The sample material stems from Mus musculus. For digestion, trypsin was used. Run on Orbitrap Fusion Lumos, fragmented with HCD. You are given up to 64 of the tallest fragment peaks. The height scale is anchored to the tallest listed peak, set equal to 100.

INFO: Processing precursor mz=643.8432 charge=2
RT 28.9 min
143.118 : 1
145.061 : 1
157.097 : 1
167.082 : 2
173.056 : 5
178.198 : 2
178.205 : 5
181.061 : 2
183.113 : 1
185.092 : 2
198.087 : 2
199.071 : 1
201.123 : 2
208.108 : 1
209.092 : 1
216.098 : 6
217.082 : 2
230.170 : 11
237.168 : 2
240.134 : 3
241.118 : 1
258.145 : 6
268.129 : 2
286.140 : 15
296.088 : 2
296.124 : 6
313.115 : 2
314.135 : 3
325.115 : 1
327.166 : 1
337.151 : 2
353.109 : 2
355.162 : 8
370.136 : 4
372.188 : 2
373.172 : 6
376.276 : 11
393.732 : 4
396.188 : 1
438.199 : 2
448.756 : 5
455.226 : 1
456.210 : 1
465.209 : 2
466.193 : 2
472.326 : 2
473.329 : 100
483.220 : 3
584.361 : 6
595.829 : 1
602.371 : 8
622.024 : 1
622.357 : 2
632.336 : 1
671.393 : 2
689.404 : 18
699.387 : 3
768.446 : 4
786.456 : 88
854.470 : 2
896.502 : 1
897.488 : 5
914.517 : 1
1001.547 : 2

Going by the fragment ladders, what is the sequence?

The 2+ precursor ion, m/z 643.8432, has neutral mass 1285.672 Da.

For the y series, read from the C-terminus and start from water plus a proton (19.018):
y1 376.276: +357.258 = K(+229.16)
y2 473.329: +97.053 = P
y3 602.371: +129.042 = E
y4 689.404: +87.033 = S
y5 786.456: +97.052 = P
y6 914.517: +128.061 = Q
y7 1001.547: +87.030 = S
Subtract the last y ion from the whole peptide (MH+): 285.13 = possibly E + R, or V + W

b series read N-terminus first; origin at a proton (1.007):
b2 173.056: +172.049 = possibly D + G
b3 286.140: +113.084 = L/I
b4 373.172: +87.032 = S

Combined: [172.049]LSQPSEPK[+229.1629]. These steps give only the mass of each gap. Each L may be isoleucine.

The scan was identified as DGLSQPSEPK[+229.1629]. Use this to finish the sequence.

DG weighs 172.048, for the gap of 172.049.
Calculated mass 1285.672 Da; observed 1285.672 Da.

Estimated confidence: 0.99
Matched peaks: 145.06: a2, 157.10: int. PS-28, 167.08: int. PS-18, 173.06: b2, 183.11: int. LS-18, 185.09: int. PS, 198.09: int. SQ-18, 199.07: int. SE-18, 201.12: int. LS, 216.10: int. SQ, 217.08: int. SE, 230.17: tag ion, 258.15: a3, 268.13: b3-18, 286.14: b3, 296.12: int. PSE-18, 314.14: int. PSE, 355.16: b4-18, 373.17: b4, 376.28: y1, 393.73: y5(2+), 448.76: y6-18(2+), 473.33: y2, 483.22: b5-18, 584.36: y3-18, 602.37: y3, 671.39: y4-18, 689.40: y4, 768.45: y5-18, 786.46: y5, 896.50: y6-18, 897.49: y6-17, 914.52: y6, 1001.55: y7